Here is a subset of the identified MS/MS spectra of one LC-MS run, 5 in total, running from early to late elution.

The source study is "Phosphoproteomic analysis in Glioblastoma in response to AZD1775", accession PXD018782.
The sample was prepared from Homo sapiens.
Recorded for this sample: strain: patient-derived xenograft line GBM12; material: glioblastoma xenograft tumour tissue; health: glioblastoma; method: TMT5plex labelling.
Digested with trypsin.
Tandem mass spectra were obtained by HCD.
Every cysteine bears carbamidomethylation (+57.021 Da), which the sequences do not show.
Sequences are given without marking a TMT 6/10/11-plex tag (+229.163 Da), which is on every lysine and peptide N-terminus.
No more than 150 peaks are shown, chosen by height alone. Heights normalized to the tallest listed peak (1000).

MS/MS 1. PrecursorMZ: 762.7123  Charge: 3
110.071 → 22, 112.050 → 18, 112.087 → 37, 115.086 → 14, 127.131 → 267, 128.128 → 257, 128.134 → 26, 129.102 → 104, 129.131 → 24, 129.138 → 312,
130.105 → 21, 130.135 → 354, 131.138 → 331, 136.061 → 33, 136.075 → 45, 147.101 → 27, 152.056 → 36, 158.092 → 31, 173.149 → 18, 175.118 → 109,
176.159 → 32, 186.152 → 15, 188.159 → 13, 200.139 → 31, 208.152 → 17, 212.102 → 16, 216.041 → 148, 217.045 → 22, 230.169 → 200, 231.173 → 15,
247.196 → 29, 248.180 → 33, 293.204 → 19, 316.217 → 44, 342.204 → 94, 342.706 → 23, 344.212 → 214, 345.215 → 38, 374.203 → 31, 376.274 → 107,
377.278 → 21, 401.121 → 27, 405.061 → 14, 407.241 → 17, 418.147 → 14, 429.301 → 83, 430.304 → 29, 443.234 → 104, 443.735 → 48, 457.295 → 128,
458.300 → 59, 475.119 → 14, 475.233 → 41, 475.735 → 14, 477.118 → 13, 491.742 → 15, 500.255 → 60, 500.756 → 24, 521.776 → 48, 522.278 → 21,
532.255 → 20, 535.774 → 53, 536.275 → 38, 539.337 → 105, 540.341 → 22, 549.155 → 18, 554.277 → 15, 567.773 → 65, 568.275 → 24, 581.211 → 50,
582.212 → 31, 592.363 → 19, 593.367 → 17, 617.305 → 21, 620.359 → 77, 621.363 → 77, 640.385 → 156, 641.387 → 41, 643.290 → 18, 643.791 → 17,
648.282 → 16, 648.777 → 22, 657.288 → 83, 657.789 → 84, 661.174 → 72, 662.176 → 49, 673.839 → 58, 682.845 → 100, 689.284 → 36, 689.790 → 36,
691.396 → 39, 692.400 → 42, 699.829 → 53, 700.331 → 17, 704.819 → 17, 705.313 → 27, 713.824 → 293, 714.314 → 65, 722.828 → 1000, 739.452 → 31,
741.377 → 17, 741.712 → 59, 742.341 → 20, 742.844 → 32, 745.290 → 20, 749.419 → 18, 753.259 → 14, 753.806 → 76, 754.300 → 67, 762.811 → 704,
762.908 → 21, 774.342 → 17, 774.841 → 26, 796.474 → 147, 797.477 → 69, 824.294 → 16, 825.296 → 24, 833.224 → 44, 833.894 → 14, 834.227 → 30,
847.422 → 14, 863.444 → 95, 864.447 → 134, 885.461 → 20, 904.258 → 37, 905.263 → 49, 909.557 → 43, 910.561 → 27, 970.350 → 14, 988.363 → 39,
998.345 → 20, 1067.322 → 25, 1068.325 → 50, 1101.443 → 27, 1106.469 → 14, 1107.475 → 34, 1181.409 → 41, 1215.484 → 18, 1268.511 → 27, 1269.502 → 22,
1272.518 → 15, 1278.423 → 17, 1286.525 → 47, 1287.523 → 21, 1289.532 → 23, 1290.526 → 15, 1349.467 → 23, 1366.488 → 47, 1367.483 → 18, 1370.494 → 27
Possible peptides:
1. M[Oxidation]RVDSDNAY[Phospho]IGVTYK [90%]
Share of listed intensity explained: 33%; Taxon: Homo sapiens
Peak annotations: 376.274 y1; 539.337 y2; 640.385 y3; 739.452 y4; 796.474 y5; 909.557 y6; 374.203 b4^2; 475.233 b6^2; 532.255 b7^2; 567.773 b8^2; 689.284 b9^2; 774.342 b11^2; 885.461 b6-CH4SO; 741.377 prec-CH4SO^3; 112.087 R-NH3 immonium; 136.075 Y immonium; 216.041 Y(ph) immonium; 230.169 whole tag; 127.131 reporter ion; 128.128 reporter ion; 128.134 reporter ion; 129.131 reporter ion; 129.138 reporter ion; 130.135 reporter ion; 131.138 reporter ion; 217.045 Y(ph) immonium isotope; 231.173 whole tag isotope; 377.278 y1 isotope; 475.735 b6^2 isotope; 540.341 y2 isotope; 568.275 b8^2 isotope; 641.387 y3 isotope; 689.790 b9^2 isotope; 774.841 b11^2 isotope; 797.477 y5 isotope; 910.561 y6 isotope

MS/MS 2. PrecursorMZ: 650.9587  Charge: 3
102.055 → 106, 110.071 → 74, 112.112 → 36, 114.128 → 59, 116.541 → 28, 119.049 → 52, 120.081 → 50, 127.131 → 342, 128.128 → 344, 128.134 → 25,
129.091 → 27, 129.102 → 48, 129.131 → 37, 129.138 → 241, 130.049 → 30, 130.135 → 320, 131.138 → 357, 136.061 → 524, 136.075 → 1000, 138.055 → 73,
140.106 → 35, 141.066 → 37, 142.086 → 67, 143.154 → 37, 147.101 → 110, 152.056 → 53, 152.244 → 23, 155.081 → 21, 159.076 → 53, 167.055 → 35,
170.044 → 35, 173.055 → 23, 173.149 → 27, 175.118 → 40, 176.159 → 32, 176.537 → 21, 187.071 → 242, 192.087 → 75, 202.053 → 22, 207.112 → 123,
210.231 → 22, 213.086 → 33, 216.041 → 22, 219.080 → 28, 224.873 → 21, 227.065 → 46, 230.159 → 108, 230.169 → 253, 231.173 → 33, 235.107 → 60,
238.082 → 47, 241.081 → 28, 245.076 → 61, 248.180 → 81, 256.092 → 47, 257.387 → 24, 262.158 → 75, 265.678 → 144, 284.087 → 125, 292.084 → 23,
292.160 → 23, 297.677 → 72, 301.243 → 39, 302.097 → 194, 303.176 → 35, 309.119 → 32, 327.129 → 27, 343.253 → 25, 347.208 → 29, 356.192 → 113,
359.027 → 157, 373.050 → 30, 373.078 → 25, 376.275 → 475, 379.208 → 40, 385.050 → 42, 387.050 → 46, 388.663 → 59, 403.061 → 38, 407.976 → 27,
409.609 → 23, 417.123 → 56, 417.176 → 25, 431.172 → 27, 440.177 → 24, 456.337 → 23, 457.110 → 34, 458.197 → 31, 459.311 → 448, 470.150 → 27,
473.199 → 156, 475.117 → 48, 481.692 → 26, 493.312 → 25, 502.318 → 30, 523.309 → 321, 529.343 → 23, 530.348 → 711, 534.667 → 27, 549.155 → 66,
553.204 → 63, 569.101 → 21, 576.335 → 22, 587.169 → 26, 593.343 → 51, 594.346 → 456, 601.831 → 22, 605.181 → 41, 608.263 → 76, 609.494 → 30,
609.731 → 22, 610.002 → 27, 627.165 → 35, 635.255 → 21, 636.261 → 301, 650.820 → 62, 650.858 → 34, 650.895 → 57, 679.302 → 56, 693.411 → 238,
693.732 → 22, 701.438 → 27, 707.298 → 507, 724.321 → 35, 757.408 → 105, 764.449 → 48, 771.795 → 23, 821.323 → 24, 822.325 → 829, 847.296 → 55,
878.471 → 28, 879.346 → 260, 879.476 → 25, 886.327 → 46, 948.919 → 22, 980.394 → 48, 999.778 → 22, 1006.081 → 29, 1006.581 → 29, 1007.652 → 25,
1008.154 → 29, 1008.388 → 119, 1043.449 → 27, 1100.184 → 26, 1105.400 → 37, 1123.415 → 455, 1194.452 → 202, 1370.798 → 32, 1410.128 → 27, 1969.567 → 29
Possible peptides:
1. Y[Phospho]YADGEDAYAM[Oxidation]K [99%]
Share of listed intensity explained: 71%
Peak annotations: 376.275 y1; 523.309 y2; 262.158 y2^2; 594.346 y3; 297.677 y3^2; 757.408 y4; 379.208 y4^2; 473.199 b1; 636.261 b2; 707.298 b3; 822.325 b4; 879.346 b5; 1008.388 b6; 1123.415 b7; 1194.452 b8; 459.311 y2-CH4SO; 230.159 y2-CH4SO^2; 530.348 y3-CH4SO; 576.335 y3-H2O; 265.678 y3-CH4SO^2; 693.411 y4-CH4SO; 347.208 y4-CH4SO^2; 764.449 y5-CH4SO; 879.476 y6-CH4SO; 1105.400 b7-H2O; 608.263 a2; 679.302 a3; 980.394 a6; 159.076 AD-CO internal; 173.055 DG internal; 187.071 AD internal; 207.112 YA-CO internal; 219.080 AM[Oxidation] internal; 227.065 ED-H2O internal; 235.107 YA internal; 245.076 ED internal; 284.087 DGE-H2O internal; 302.097 DGE internal; 417.123 DGED internal; 102.055 E immonium; 136.075 Y immonium; 216.041 Y(ph) immonium; 230.169 whole tag; 127.131 reporter ion; 128.128 reporter ion; 128.134 reporter ion; 129.131 reporter ion; 129.138 reporter ion; 130.135 reporter ion; 131.138 reporter ion; 231.173 whole tag isotope

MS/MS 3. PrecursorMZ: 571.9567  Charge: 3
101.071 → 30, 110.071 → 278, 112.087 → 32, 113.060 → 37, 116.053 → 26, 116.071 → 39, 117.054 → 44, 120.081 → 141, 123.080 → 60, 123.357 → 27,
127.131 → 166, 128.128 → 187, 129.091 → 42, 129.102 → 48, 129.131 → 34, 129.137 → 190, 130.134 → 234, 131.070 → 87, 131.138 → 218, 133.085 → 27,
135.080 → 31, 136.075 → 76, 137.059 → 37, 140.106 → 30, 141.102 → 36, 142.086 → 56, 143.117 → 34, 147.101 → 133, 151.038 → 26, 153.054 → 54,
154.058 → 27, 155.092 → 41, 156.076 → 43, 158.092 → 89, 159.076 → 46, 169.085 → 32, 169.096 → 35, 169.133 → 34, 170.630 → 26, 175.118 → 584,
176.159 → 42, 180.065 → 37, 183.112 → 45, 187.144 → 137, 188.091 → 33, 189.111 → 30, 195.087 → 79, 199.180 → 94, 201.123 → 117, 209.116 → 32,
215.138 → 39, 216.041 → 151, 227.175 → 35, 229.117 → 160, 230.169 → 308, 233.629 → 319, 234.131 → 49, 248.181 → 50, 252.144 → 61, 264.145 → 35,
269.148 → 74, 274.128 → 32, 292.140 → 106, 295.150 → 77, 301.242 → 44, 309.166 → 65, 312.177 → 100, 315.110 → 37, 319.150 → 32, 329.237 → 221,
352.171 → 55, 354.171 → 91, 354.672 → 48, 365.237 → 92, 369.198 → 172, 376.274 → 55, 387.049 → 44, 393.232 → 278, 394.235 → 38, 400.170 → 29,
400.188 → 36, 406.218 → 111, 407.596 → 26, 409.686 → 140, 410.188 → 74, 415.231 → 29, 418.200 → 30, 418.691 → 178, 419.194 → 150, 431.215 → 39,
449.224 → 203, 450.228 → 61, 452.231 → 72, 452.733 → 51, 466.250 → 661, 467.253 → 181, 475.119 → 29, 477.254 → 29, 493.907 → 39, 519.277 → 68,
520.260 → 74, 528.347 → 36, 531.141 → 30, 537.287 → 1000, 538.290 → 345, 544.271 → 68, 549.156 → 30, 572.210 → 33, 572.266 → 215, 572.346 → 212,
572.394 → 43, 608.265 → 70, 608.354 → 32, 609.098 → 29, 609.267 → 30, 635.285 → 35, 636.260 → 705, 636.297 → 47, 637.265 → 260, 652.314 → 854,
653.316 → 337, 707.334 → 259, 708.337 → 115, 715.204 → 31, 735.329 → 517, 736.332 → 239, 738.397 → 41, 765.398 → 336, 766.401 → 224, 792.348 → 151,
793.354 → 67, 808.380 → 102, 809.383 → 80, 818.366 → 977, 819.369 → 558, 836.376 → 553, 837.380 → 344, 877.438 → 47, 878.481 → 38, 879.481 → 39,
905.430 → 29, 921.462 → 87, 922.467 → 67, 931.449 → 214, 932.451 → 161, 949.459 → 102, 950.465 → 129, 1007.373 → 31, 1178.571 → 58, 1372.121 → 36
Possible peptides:
1. YY[Phospho]VTIIDAPGHR [98%]
Share of listed intensity explained: 75%
Peak annotations: 175.118 y1; 312.177 y2; 369.198 y3; 466.250 y4; 233.629 y4^2; 537.287 y5; 269.148 y5^2; 652.314 y6; 765.398 y7; 878.481 y8; 393.232 b1; 636.260 b2; 735.329 b3; 836.376 b4; 949.459 b5; 158.092 y1-NH3; 295.150 y2-NH3; 352.171 y3-NH3; 449.224 y4-NH3; 520.260 y5-NH3; 635.285 y6-NH3; 818.366 b4-H2O; 931.449 b5-H2O; 365.237 a1; 608.265 a2; 707.334 a3; 808.380 a4; 921.462 a5; 141.102 AP-CO internal; 169.096 AP internal; 183.112 VT-H2O internal; 187.144 TI-CO internal; 195.087 GH internal; 199.180 II-CO internal; 201.123 VT internal; 215.138 TI internal; 227.175 II internal; 229.117 ID internal; 292.140 PGH internal; 110.071 H immonium; 112.087 R-NH3 immonium; 136.075 Y immonium; 216.041 Y(ph) immonium; 230.169 whole tag; 127.131 reporter ion; 128.128 reporter ion; 129.131 reporter ion; 129.137 reporter ion; 130.134 reporter ion; 131.138 reporter ion; 234.131 y4^2 isotope; 394.235 b1 isotope; 450.228 y4-NH3 isotope; 467.253 y4 isotope; 538.290 y5 isotope; 609.267 a2 isotope; 637.265 b2 isotope; 653.316 y6 isotope; 708.337 a3 isotope; 736.332 b3 isotope; 766.401 y7 isotope; 809.383 a4 isotope; 819.369 b4-H2O isotope; 837.380 b4 isotope; 879.481 y8 isotope; 922.467 a5 isotope; 932.451 b5-H2O isotope

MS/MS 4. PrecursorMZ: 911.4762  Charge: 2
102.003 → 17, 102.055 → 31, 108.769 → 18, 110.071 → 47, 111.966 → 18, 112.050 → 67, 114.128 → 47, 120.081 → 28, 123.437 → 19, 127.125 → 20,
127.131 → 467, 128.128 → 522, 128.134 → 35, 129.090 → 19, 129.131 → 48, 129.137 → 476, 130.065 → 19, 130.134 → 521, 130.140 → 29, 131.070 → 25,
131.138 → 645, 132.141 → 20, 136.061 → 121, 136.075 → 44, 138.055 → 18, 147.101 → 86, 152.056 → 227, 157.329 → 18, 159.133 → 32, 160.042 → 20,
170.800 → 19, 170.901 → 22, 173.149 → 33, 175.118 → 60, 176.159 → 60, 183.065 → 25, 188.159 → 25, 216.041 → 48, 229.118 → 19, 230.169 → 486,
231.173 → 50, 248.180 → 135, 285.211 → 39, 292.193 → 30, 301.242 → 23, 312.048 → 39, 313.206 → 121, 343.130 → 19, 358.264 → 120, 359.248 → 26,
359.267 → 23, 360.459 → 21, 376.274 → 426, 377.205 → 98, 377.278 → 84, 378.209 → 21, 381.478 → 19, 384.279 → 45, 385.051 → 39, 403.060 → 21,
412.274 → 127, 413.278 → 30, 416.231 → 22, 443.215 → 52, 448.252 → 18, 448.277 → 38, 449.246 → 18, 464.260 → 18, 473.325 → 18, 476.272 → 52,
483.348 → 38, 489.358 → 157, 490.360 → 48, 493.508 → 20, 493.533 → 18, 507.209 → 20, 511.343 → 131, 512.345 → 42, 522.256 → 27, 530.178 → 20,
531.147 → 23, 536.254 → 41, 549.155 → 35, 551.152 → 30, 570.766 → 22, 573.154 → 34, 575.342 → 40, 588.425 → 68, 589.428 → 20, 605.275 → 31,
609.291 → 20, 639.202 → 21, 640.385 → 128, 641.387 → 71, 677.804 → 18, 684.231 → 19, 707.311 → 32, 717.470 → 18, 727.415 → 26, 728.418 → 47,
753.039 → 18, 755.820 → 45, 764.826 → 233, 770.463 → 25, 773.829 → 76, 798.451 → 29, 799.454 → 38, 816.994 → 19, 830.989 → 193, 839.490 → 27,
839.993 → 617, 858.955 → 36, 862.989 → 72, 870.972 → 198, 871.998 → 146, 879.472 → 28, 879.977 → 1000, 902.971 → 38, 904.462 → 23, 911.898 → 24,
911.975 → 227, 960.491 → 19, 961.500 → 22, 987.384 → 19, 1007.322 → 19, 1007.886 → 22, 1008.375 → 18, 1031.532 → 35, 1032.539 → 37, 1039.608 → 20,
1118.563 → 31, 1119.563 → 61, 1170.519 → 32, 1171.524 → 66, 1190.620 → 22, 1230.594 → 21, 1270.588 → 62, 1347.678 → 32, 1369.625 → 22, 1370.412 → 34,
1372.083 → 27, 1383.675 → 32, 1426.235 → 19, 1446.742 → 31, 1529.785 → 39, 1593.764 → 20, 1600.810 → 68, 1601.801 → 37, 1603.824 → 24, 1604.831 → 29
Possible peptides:
1. M[Oxidation]VVESAY[Phospho]EVIK [90%]
Share of listed intensity explained: 47%; Taxon: Homo sapiens
Peak annotations: 376.274 y1; 489.358 y2; 588.425 y3; 717.470 y4; 960.491 y5; 1031.532 y6; 1118.563 y7; 377.205 b1; 476.272 b2; 575.342 b3; 358.264 y1-H2O; 359.248 y1-NH3; 412.274 b2-CH4SO; 511.343 b3-CH4SO; 640.385 b4-CH4SO; 727.415 b5-CH4SO; 798.451 b6-CH4SO; 1170.519 b8-CH4SO; 448.277 a2; 879.472 prec-CH4SO^2; 102.055 E immonium; 136.075 Y immonium; 216.041 Y(ph) immonium; 230.169 whole tag; 127.125 reporter ion; 127.131 reporter ion; 128.128 reporter ion; 128.134 reporter ion; 129.131 reporter ion; 129.137 reporter ion; 130.134 reporter ion; 130.140 reporter ion; 131.138 reporter ion; 132.141 reporter ion isotope; 231.173 whole tag isotope; 359.267 y1-H2O isotope; 377.278 y1 isotope; 378.209 b1 isotope; 413.278 b2-CH4SO isotope; 490.360 y2 isotope; 512.345 b3-CH4SO isotope; 589.428 y3 isotope; 641.387 b4-CH4SO isotope; 961.500 y5 isotope; 1032.539 y6 isotope

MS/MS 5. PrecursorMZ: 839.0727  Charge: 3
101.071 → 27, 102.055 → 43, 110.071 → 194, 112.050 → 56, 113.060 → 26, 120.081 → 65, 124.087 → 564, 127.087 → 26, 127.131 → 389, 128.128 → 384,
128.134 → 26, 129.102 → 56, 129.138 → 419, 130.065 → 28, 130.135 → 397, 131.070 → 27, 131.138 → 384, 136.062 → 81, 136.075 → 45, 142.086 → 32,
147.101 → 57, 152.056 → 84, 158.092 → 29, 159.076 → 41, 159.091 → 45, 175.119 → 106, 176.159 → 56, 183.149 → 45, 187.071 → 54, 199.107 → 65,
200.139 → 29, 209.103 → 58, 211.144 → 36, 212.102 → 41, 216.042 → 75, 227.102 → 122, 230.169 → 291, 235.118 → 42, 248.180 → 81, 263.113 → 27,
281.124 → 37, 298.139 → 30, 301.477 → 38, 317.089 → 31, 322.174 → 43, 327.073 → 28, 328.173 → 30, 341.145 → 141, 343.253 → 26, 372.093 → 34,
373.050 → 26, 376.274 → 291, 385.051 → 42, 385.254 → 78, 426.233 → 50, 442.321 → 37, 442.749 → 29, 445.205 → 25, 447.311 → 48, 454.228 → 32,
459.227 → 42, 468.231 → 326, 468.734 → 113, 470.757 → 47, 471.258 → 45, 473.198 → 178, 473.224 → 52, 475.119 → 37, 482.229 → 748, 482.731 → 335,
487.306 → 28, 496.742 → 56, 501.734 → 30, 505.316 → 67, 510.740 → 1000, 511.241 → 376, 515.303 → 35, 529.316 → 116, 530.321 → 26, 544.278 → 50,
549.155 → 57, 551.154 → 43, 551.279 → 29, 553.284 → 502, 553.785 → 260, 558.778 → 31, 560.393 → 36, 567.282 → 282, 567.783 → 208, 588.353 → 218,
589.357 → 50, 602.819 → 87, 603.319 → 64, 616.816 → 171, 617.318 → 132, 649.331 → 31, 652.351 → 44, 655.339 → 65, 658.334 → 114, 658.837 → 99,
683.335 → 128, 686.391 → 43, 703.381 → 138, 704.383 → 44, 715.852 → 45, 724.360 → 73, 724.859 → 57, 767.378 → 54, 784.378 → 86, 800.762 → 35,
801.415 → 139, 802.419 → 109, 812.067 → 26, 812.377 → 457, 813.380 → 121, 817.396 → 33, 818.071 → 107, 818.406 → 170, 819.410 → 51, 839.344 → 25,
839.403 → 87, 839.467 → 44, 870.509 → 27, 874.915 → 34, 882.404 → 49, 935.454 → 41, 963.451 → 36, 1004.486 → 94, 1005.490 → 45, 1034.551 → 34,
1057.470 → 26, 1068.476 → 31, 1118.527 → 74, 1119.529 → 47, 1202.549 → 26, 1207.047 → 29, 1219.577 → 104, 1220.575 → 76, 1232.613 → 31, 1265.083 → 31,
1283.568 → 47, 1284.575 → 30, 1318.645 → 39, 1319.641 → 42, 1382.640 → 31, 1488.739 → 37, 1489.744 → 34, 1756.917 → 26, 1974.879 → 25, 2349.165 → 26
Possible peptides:
1. Y[Phospho]PIEHGIITNWDDM[Oxidation]EK [99%]
Share of listed intensity explained: 41%
Peak annotations: 376.274 y1; 505.316 y2; 652.351 y3; 767.378 y4; 882.404 y5; 1068.476 y6; 1283.568 y8; 473.198 b1; 683.335 b3; 812.377 b4; 1232.613 b8; 616.816 b8^2; 724.360 b10^2; 817.396 b11^2; 874.915 b12^2; 487.306 y2-H2O; 588.353 y3-CH4SO; 703.381 y4-CH4SO; 818.406 y5-CH4SO; 1004.486 y6-CH4SO; 1118.527 y7-CH4SO; 1219.577 y8-CH4SO; 658.334 b9-H2O^2; 715.852 b10-NH3^2; 445.205 a1; 655.339 a3; 784.378 a4; 102.055 E immonium; 110.071 H immonium; 136.075 Y immonium; 159.091 W immonium; 216.042 Y(ph) immonium; 230.169 whole tag; 127.131 reporter ion; 128.128 reporter ion; 128.134 reporter ion; 129.138 reporter ion; 130.135 reporter ion; 131.138 reporter ion; 589.357 y3-CH4SO isotope; 617.318 b8^2 isotope; 658.837 b9-H2O^2 isotope; 704.383 y4-CH4SO isotope; 724.859 b10^2 isotope; 813.380 b4 isotope; 819.410 y5-CH4SO isotope; 1005.490 y6-CH4SO isotope; 1119.529 y7-CH4SO isotope; 1220.575 y8-CH4SO isotope; 1284.575 y8 isotope